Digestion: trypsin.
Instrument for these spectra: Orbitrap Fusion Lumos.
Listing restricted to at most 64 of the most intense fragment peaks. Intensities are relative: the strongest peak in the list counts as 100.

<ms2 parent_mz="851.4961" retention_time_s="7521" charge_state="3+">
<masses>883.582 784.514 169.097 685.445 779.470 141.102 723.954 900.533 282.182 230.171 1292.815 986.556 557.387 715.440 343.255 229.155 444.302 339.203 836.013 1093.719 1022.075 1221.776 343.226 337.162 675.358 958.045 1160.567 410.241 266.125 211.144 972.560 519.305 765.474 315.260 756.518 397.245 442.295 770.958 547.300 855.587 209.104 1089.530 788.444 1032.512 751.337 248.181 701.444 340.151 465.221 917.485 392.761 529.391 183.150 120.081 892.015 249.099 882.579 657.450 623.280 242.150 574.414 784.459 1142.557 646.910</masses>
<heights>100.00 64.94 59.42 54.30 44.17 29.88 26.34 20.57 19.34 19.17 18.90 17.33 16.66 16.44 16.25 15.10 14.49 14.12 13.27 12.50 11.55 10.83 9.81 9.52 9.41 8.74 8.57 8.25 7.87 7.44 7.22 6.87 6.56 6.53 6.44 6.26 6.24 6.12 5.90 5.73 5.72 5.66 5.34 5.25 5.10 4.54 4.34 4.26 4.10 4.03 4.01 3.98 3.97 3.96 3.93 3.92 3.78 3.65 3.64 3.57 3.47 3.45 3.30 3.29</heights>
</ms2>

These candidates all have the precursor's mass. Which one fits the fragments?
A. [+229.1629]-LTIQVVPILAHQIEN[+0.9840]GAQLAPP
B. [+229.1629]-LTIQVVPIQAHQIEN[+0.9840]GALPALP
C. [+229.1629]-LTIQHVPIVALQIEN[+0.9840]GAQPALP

It is B, [+229.1629]-LTIQVVPIQAHQIEN[+0.9840]GALPALP. Matched b and y fragment ions: 8 for A, 18 for B and 6 for C.

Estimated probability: 99%
Assigned peaks:
- 883.58: b6
- 784.51: b5
- 169.10: internal PA
- 685.45: b4
- 779.47: b12++
- 141.10: internal PA-CO
- 900.53: b14++
- 282.18: y3-H2O
- 230.17: intact tag
- 1292.82: b10
- 986.56: b16++
- 557.39: b3
- 715.44: b11++
- 343.26: b1
- 229.16: y2
- 444.30: b2
- 339.20: internal PIQ
- 836.01: b13++
- 1093.72: b8
- 1022.08: b17++
- 1221.78: b9
- 337.16: internal QAH
- 675.36: internal PIQAHQ
- 958.05: b15++
- 410.24: internal PIQA
- 266.13: internal HQ
- 211.14: y2-H2O
- 315.26: a1
- 756.52: a5
- 397.25: y4
- 770.96: b12-NH3++
- 547.30: internal PIQAH
- 855.59: a6
- 209.10: internal AH
- 465.22: internal QAHQ
- 529.39: a3
- 892.02: b14-NH3++
- 657.45: a4
- 242.15: internal IQ